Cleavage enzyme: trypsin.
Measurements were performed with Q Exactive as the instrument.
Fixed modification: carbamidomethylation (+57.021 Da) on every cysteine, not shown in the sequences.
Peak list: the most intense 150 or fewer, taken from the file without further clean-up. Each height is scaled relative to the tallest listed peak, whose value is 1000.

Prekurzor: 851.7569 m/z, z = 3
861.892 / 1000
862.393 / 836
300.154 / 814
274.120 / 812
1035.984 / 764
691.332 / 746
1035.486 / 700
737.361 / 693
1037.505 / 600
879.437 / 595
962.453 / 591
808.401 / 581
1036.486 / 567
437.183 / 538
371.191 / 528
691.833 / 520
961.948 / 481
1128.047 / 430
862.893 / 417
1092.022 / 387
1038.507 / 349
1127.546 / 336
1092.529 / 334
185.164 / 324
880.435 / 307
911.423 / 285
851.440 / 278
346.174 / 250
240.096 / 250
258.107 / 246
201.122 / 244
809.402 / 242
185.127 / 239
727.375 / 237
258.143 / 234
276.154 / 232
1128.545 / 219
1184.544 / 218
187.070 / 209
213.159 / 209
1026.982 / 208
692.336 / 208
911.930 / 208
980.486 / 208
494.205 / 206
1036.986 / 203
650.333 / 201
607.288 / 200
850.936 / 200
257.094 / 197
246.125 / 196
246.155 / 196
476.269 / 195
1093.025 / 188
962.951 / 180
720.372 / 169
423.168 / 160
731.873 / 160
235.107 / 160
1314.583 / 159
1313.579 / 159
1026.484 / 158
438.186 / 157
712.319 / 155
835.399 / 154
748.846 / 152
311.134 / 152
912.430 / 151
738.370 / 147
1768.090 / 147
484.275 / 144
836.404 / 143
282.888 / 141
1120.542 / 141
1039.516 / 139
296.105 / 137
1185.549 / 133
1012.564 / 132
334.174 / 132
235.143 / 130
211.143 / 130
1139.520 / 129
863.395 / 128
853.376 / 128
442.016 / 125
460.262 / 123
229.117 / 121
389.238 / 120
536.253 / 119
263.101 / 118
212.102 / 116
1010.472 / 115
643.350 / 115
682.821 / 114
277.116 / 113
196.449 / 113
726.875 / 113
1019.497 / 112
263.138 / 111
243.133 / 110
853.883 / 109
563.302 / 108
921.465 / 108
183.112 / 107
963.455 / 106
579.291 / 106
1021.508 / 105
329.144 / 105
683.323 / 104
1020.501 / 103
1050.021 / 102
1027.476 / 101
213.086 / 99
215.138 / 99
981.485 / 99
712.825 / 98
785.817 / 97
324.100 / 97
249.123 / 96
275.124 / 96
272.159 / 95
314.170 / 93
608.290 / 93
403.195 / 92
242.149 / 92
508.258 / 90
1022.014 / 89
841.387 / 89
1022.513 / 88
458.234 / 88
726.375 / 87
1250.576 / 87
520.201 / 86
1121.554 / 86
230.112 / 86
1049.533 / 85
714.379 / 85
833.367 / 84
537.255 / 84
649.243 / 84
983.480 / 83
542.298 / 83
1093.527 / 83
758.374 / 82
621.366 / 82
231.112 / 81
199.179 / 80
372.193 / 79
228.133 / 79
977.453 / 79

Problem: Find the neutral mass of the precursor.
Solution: Take the m/z, subtract 1.00728, multiply what remains by 3, and you get 2552.249 Da.

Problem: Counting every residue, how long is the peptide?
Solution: 22 residues.

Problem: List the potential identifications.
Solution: DAIALFTVPEDCPIGLHEDRER
Confidence: 90%

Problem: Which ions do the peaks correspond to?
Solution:
y14++: 861.892
y14++ isotope: 862.393
b3+: 300.154
y17++ isotope: 1035.984
y11++: 691.332
y17++: 1035.486
y16++ isotope: 962.453
y17++ 2nd isotope: 1036.486
b4+: 371.191
y11++ isotope: 691.833
y16++: 961.948
y19++ isotope: 1128.047
y14++ 2nd isotope: 862.893
y18++: 1092.022
y19++: 1127.546
y18++ isotope: 1092.529
y15++: 911.423
y19++ 2nd isotope: 1128.545
b2+: 187.070
y17-H2O++ isotope: 1026.982
y11++ 2nd isotope: 692.336
y15++ isotope: 911.930
y17++ 3rd isotope: 1036.986
y18++ 2nd isotope: 1093.025
y16++ 2nd isotope: 962.951
y17-H2O++: 1026.484
y12++: 748.846
y15++ 2nd isotope: 912.430
b5+: 484.275
y14++ 3rd isotope: 863.395
y14-NH3++: 853.376
y3+: 460.262
y11-NH3++: 682.821
y14-NH3++ isotope: 853.883
y16++ 3rd isotope: 963.455
y11-NH3++ isotope: 683.323
y17-H2O++ 2nd isotope: 1027.476
a3+: 272.159
y6+: 841.387
b7-H2O+: 714.379
y18++ 3rd isotope: 1093.527
b4+ isotope: 372.193
Apparently also in the isolation window: LCYVALDFEQEM[+15.9949]GTAASSSSLEK (3+, m/z 851.39): b2+ 274.120, y2+ 276.154, y3+ 389.238, b3+ 437.183, y4+ 476.269, b4+ 536.253, y5+ 563.302, b5+ 607.288, y6+ 650.333, b6+ 720.372, y7+ 737.361, y8+ 808.401, b7+ 835.399, y9+ 879.437, y10+ 980.486, y11+ 1037.505, y12+ 1184.544, y13+ 1313.579